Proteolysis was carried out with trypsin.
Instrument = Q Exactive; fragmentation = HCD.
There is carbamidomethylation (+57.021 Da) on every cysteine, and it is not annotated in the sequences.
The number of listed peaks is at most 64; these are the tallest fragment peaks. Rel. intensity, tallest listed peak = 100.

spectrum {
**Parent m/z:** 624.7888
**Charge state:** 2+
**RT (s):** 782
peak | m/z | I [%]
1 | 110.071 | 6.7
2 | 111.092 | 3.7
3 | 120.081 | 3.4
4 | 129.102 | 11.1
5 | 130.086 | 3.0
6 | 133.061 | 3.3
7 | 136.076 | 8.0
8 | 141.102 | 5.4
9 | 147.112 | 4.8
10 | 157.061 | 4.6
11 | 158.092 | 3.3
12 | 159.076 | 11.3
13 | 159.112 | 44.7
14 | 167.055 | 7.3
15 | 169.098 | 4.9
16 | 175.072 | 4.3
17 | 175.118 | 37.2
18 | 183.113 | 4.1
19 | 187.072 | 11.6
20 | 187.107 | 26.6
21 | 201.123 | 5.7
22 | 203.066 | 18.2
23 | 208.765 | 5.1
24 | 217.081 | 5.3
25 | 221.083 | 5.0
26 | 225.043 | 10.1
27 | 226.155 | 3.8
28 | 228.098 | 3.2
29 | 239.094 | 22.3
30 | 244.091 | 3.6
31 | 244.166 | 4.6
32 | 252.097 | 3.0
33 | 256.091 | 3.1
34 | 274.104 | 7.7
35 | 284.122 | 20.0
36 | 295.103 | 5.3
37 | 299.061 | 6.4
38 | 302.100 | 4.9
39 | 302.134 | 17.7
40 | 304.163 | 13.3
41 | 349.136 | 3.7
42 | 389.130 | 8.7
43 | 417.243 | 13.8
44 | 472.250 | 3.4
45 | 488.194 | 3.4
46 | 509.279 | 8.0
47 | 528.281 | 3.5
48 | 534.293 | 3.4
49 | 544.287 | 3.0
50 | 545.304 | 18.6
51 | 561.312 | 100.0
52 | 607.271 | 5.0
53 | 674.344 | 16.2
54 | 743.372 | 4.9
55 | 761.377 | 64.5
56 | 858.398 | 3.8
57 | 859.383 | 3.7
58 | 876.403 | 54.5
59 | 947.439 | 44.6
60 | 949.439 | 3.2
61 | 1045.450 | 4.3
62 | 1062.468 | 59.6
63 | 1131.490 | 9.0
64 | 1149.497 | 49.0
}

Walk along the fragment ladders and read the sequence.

Charge 2+ and m/z 624.7888 put the neutral mass of the precursor at 1247.563 Da.

y ladder, read from the C-terminal end, beginning with water plus a proton (19.018):
y1 175.118: +156.100 = R
y2 304.163: +129.045 = E
y3 417.243: +113.080 = L/I
y4 545.304: +128.061 = Q
y5 674.344: +129.040 = E
y6 761.377: +87.033 = S
y7 876.403: +115.026 = D
y8 947.439: +71.036 = A
y9 1062.468: +115.029 = D
y10 1149.497: +87.029 = S
Delta (MH+ - last y): 99.07 = V

b series from the N-terminal end, starting value H+ (1.007):
b2 187.107: +186.100 = a gap, perhaps S + V
b3 302.134: +115.027 = D
b? 488.194: +186.060 = a gap, perhaps W, or A + D, or E + G

Peptide: VSDADSEQIER | calculated mass: 1247.563 Da. The ladders do not distinguish L from I.

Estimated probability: 0.99
What each peak is: y6+ 761.377; y9+ 1062.468; y7+ 876.403; y10+ 1149.497; a2+ 159.112; y8+ 947.439; y1+ 175.118; b2+ 187.107; b3-H2O+ 284.122; y4+ 545.304; internal SD 203.066; b3+ 302.134; y5+ 674.344; y3+ 417.243; y2+ 304.163; internal DA 187.072; internal DA-CO 159.076; y10-H2O+ 1131.490; internal SDAD 389.130; internal SDA 274.104; internal SE 217.081; y6-H2O+ 743.372; internal DAD 302.100; b2-H2O+ 169.098; internal SD-CO 175.072; y7-H2O+ 858.398; y7-NH3+ 859.383; y4-NH3+ 528.281; b5+ 488.194; y1-NH3+ 158.092; internal SDA-H2O 256.091